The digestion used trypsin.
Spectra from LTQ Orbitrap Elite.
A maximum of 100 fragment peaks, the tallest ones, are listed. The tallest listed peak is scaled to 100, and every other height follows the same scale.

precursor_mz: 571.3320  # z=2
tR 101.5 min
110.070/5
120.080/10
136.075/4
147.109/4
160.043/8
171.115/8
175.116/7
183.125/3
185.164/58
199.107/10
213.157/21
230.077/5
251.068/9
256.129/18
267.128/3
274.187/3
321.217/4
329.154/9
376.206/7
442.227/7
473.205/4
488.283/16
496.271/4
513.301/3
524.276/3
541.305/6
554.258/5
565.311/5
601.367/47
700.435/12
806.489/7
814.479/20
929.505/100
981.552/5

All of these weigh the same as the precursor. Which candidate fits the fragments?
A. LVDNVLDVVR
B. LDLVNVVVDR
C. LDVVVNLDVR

A

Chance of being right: 0.99
Ions assigned: y8 (929.505); a2 (185.164); y5 (601.367); b2 (213.157); y7 (814.479); y4 (488.283); y6 (700.435); b4 (442.227); y1 (175.116); int(DN) (230.077); y2 (274.187); b5-NH3 (524.276)